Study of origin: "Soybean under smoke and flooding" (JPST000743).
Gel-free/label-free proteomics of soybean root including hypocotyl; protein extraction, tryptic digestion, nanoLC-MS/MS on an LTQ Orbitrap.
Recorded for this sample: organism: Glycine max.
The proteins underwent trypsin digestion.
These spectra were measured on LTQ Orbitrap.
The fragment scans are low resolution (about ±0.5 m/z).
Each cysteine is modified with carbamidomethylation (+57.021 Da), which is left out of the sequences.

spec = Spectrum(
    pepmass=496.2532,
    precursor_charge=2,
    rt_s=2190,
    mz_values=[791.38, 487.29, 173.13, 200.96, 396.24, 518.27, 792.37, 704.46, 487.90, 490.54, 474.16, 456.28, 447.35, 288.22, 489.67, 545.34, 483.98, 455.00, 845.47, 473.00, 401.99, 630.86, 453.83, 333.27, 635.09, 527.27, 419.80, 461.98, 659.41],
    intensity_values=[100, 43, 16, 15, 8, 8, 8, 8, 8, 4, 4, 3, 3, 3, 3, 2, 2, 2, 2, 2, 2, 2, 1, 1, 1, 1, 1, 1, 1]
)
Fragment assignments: y2 +WK = 333.27; y3 +N = 447.35; y4 +A = 518.27; y5 +W = 704.46; y6 +S = 791.38; y6^2 = 396.24; b3 +SIS = 288.22; b4 +W = 474.16; b5 +A = 545.34; b6 +N = 659.41; b7 +W = 845.47; b4-18 = 456.28; a2 = 173.13; prec-18^2 = 487.29; y6 M+1 = 792.37
Assignment: SISWANWK (prob. 0.99)
Molecular formula: C47H66N12O12 | Calculated monoisotopic mass: 990.4923 Da | Termini: one end was not made by the enzyme | Residues the ladder does not order: S1-I2